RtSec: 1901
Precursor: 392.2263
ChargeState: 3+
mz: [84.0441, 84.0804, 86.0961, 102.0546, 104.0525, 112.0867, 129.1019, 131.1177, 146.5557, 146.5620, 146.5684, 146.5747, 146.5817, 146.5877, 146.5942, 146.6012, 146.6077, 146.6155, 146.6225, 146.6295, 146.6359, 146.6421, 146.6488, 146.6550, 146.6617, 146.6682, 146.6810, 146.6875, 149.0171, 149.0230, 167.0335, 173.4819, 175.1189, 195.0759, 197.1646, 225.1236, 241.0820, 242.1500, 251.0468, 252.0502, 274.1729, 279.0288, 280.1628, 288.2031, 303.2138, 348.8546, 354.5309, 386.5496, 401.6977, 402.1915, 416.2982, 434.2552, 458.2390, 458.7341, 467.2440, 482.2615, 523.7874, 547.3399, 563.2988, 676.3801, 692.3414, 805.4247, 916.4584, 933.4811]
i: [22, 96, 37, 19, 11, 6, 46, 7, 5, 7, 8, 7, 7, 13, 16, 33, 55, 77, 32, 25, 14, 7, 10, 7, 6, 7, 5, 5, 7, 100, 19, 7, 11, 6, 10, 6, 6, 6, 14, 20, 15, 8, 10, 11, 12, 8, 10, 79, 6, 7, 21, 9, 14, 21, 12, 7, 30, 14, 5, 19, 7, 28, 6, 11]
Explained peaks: 84.08 = imm. K-NH3 | 386.55 = precursor-NH3^3 | 86.10 = imm. L/I | 523.79 = y8^2 | 805.42 = y6 | 84.04 = imm. E-H2O | 416.30 = y3 | 458.73 = y7-NH3^2 | 676.38 = y5 | 102.05 = imm. E | 274.17 = y4^2 | 547.34 = y4 | 458.24 = y7-H2O^2 | 467.24 = y7^2 | 104.05 = imm. M | 288.20 = y2 | 933.48 = y7 | 482.26 = b4-NH3 | 112.09 = imm. R-NH3 | 916.46 = y7-NH3
Matches:
- KLQEEMKRL	very high, 99%
Elemental formula: C50H91N15O15S | Mass error: +2.6 ppm | Intensity explained: 41% | Bonds covered: 7 of 8 | Source protein: Microprocessor complex subunit DGCR8 (DGCR8, Q8WYQ5) | Protein positions: 734-742 | Measured neutral mass: 1173.657 Da | Order taken from the database: R8-L9

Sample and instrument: The sample analysed here came from Homo sapiens. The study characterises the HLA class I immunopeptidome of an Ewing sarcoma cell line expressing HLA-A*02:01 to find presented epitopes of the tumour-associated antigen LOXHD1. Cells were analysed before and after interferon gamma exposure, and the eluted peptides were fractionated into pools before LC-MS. The sample: run type: fraction series; strain: SK-N-MC expressing HLA-A*02:01; material: cells; health: Ewing sarcoma; treatment: interferon gamma; dose: 100 IU/mL; time: 24 h; extract: HLA class I peptides (bb7.2 immunoprecipitation); fraction: 5. Digestion enzyme: none used. Spectra were acquired by HCD fragmentation; the instrument was Orbitrap Fusion.